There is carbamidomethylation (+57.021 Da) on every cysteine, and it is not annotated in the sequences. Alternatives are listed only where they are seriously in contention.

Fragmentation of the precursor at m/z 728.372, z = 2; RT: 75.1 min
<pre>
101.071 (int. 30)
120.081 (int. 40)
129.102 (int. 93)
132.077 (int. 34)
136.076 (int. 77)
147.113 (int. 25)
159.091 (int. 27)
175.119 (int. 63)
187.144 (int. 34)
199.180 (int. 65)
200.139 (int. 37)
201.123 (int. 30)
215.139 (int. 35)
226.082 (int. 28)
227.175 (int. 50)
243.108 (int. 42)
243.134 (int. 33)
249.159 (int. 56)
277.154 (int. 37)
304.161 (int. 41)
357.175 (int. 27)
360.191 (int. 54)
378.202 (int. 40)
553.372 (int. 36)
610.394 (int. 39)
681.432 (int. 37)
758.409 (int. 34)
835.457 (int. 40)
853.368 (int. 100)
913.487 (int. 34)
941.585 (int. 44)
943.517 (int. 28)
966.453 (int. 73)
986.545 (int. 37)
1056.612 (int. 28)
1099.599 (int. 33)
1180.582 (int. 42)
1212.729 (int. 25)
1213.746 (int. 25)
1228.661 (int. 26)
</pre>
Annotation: {"immonium Q": 101.071, "immonium Y": 136.076, "immonium W": 159.091, "y1": 175.119, "a2": 201.123, "b3": 357.175, "y7": 913.487}
Putative IDs:
1. LDQWYTTM[+15.9949]LLR: fairly confident, 90%
Modifications: oxidation on M8
Molecular formula: C66H102N16O19S
Monoisotopic mass: 1454.7228 Da
Intensity explained: 17%
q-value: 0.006
Organism: Nasonia vitripennis
Measured neutral mass: 1454.729 Da
Residues the ladder does not order: L1-Q3, Y5-L10
Likely co-fragmented peptide: NQGTIFLAGPPLVK, charge 2, m/z 727.92; its peaks: y1 147.113, b2 243.108, y5 553.372, y6 610.394, y7 681.432, y9 941.585, y12 1212.729

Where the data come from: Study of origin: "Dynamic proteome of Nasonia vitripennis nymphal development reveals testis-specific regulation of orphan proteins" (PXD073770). The sample was sourced from Nasonia vitripennis. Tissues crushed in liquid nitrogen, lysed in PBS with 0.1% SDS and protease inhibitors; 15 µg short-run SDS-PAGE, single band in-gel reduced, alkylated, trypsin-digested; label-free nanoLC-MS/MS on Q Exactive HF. Digestion was done with trypsin. Measurements were performed with Q Exactive HF as the instrument.